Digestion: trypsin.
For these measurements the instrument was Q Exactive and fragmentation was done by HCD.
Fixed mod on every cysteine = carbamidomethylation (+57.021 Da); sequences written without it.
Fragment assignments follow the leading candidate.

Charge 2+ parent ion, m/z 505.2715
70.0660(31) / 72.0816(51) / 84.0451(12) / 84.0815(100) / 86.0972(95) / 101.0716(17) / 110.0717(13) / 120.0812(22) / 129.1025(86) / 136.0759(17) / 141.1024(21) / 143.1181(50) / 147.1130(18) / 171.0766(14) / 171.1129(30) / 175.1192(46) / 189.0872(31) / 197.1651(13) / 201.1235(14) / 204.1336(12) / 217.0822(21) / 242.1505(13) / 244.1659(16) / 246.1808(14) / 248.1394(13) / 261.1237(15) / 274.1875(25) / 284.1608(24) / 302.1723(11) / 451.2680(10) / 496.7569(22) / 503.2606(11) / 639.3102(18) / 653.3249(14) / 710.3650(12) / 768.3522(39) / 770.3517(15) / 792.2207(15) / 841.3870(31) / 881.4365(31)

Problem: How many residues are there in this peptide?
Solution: 8 amino acid residues.

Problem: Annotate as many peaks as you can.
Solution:
175.1192: y1
451.2680: y3
653.3249: y5
768.3522: y6
881.4365: y7
496.7569: precursor-NH3 2+
84.0815: imm. K-NH3
86.0972: imm. L/I
136.0759: imm. Y

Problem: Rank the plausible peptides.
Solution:
  KLDSDYLR (99%)
Probable second peptide in the scan: AVAMAYETR (2+, m/z 506.25): b2 171.1129, b3 242.1505, y5 639.3102, y6 770.3517, y7 841.3870